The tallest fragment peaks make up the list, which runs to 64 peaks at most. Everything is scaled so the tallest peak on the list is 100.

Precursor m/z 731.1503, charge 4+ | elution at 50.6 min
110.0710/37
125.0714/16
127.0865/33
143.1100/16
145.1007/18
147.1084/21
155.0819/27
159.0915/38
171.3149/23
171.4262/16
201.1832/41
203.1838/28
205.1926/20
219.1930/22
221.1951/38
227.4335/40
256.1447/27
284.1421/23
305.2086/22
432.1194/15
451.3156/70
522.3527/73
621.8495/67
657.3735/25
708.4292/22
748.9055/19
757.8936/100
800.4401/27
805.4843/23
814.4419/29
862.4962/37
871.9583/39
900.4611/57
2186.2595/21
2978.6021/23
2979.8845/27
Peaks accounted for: y1 (451.3156), y2 (522.3527), y3 (708.4292), y4 (805.4843), y5 (862.4962), b5^2 (621.8495), b6^2 (657.3735), b8^2 (757.8936), b9^2 (814.4419), b10^2 (871.9583), b11^2 (900.4611), b8-H2O^2 (748.9055), GP-CO internal (127.0865), GP internal (155.0819), immonium W (159.0915), whole tag (305.2086)
First choice: (itraq8)-FK(itraq8)ENDASNIDGFLGPWAK(itraq8)
Probability correct: 0.99
Other contenders: n/a
Formula: C113[13C]21H205N32[15N]3O37
Explained intensity: 58%
Measured neutral mass: 2920.572 Da
Stretches of unproven order: F1-D5, S7-N8, F12-L13

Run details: Sample source (organism): Capra hircus. The sample: strain: Anhui white goat; material: ovary; itraq mix: prepubertal and pubertal ovaries. The peptides result from digestion with trypsin. MS used: Q Exactive HF.